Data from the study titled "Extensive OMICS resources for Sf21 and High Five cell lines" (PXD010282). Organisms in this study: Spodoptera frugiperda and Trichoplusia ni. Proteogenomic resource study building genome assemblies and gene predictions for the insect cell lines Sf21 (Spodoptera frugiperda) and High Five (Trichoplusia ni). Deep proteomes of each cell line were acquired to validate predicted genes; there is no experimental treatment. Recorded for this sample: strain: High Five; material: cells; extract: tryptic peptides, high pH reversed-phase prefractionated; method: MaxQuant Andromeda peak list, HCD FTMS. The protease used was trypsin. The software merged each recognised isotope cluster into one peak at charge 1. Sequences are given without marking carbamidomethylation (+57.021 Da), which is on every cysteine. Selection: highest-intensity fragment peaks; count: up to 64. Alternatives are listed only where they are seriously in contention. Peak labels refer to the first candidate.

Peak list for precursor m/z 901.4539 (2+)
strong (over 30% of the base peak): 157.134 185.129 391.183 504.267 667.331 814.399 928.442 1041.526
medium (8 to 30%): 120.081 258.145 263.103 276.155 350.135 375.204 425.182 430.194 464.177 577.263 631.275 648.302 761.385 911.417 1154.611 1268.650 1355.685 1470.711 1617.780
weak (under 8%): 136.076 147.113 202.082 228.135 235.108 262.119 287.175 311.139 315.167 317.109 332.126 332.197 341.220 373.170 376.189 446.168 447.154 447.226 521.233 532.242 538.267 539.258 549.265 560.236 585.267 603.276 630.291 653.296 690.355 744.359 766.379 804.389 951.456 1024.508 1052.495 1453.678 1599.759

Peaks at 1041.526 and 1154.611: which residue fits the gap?
The peaks are 113.085 apart, matching leucine or isoleucine (L/I) with residue mass 113.084.

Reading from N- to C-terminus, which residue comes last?
Lysine (K).

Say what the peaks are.
y1 +K: 147.113
y2 +E: 276.155
y3 +D: 391.183
y4 +L: 504.267
y5 +Y: 667.331
y6 +F: 814.399
y7 +N: 928.442
y8 +I: 1041.526
y9 +I: 1154.611
y10 +N: 1268.650
y11 +S: 1355.685
y12 +D: 1470.711
y13 +F: 1617.780
b2 +AI: 185.129
b3 +F: 332.197
b4 +D: 447.226
b6 +SN: 648.302
b7 +I: 761.385
y2-H2O: 258.145
y3-H2O: 373.170
y7-NH3: 911.417
y8-NH3: 1024.508
y12-NH3: 1453.678
y13-H2O: 1599.759
b6-H2O: 630.291
b6-NH3: 631.275
b7-NH3: 744.359
a2: 157.134
SN internal: 202.082
NI internal: 228.135
FD-CO internal: 235.108
NF internal: 262.119
FD internal: 263.103
FY internal: 311.139
SNI internal: 315.167
DSN internal: 317.109
FDS-H2O internal: 332.126
NII internal: 341.220
FDS internal: 350.135
INF internal: 375.204
IFD internal: 376.189
NFY internal: 425.182
DSNI internal: 430.194
FDSN internal: 464.177
INFY internal: 538.267
imm(F): 120.081
imm(Y): 136.076

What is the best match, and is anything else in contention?
AIFDSNIINFYLDEK
Reliability: 99%

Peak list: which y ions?
y1, y2, y3, y4, y5, y6, y7, y8, y9, y10, y11, y12 and y13.

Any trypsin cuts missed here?
No.